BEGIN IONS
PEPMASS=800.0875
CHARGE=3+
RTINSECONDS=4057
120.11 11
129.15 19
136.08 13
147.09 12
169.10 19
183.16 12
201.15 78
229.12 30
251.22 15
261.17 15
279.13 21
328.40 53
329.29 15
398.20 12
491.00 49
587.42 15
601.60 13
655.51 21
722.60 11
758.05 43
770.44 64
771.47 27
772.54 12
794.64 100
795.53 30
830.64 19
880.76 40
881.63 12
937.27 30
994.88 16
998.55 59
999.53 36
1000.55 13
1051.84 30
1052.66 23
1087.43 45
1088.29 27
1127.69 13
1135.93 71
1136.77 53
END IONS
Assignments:
655.51,y6
328.40,y6++
770.44,y7 +D
601.60,y11++
722.60,y13++ +LE
880.76,y16++ +TSQ
587.42,y16+++
937.27,y17++ +I
994.88,y18++ +D
1051.84,y19++ +N
1087.43,y20++ +A
1135.93,y21++ +P
279.13,b3-H2O
120.11,imm(F)
771.47,y7 isotope
Leading candidate: KPANDITSQLEINFGDLGRPGR [high]
PTMs: none; Molecular formula: C103H168N32O34; Monoisotopic mass: 2397.2401 Da; Error: +0.2 ppm; Matched intensity: 39%; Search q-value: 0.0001; Protein: SERPINE1 mRNA-binding protein 1 (SERBP1, Q8NC51); Observed mass: 2397.241 Da; Order taken from the database: T7-Q9, L10-E11, I12-G15, L17-R22

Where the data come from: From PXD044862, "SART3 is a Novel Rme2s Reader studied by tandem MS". Organism: Homo sapiens. Conditions of this sample: strain: HEK293T; material: cells; extract: GFP-Trap immunoprecipitation. Proteins were subjected to digestion with trypsin. Fragmentation by HCD; spectra measured on Orbitrap Fusion. Low-resolution MS/MS; allow 0.5 m/z on fragment masses.